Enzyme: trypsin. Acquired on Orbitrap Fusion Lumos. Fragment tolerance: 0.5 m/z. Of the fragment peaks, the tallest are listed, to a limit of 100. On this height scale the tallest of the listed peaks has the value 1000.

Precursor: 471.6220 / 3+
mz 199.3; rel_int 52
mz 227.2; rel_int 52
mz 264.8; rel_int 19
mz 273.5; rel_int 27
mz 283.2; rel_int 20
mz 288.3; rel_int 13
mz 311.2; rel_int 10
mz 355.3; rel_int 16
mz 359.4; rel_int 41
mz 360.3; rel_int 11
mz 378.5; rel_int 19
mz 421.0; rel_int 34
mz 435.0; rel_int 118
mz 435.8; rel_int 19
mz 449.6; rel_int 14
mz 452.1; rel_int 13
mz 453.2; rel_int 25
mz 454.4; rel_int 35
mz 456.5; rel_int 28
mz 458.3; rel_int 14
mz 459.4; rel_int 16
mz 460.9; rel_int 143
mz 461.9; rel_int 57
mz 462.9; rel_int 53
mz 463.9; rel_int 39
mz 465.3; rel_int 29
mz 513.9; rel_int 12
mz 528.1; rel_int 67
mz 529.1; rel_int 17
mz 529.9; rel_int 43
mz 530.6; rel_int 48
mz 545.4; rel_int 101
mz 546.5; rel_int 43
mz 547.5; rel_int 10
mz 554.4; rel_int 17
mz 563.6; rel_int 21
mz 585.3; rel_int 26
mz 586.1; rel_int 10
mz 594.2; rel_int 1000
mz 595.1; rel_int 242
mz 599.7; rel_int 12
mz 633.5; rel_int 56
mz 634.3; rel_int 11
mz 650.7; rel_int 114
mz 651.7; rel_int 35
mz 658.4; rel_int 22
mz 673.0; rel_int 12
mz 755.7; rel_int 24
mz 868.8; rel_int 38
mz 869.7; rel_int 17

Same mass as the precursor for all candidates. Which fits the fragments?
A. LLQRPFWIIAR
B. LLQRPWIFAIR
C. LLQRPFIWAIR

C - LLQRPFIWAIR.

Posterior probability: 0.99
Interpreted peaks: [(199.3, "a2"), (227.2, "b2"), (273.5, "y4^2"), (359.4, "y3"), (360.3, "y3 iso1"), (435.0, "b7^2"), (528.1, "b8^2"), (529.9, "y8^2"), (545.4, "y4"), (546.5, "y4 iso1"), (563.6, "b9^2"), (594.2, "y9^2"), (650.7, "y10^2"), (658.4, "y5"), (755.7, "b6"), (868.8, "b7"), (869.7, "b7 iso1")]